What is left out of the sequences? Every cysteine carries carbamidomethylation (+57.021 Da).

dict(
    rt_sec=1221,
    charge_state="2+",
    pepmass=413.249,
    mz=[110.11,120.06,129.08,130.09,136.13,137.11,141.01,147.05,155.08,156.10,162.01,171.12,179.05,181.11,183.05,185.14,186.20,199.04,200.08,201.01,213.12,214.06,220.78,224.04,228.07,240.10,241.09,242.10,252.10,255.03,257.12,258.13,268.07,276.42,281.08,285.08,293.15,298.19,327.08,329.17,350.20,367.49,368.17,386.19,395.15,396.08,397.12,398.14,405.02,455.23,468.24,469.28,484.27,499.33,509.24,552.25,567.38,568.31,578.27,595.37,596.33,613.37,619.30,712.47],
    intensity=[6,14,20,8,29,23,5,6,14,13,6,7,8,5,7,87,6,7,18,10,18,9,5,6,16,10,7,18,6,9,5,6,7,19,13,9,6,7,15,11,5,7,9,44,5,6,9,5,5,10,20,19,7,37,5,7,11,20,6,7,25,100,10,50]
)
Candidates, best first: {"IVNLGSSK[+8.0142]": 0.99}
Chemical formula: C29[13C]6H64N8[15N]2O12
Calculated monoisotopic mass: 824.4847 Da
Matched intensity: 49%
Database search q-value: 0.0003
From protein: PHD finger-like domain-containing protein 5A (PHF5A, Q7RTV0)
Residues: 88-95
Species: Homo sapiens
Peak identities: 155.08 (y1), 185.14 (a2), 213.12 (b2), 224.04 (y2-18), 242.10 (y2), 327.08 (b3), 329.17 (y3), 368.17 (y4-18), 386.19 (y4), 499.33 (y5), 567.38 (b6-17), 595.37 (y6-18), 596.33 (y6-17), 613.37 (y6), 712.47 (y7)

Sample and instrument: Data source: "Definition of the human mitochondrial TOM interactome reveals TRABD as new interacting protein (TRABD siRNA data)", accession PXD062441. Taxon: Homo sapiens. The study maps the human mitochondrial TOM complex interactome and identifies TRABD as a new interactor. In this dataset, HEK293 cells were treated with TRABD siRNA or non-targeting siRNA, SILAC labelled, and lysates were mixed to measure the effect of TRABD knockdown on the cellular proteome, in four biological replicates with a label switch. Conditions of this sample: strain: HEK293 Flp-In T-REx; material: whole cell lysate; medium: SILAC DMEM high glucose with 10% dialyzed FBS; time: 72 h after siRNA transfection; silac mix: TRABD siRNA versus non-targeting siRNA. Digestion was done with trypsin. The spectra come from Orbitrap Ascend, and fragmentation was by HCD. Low-resolution MS/MS; allow 0.5 m/z on fragment masses.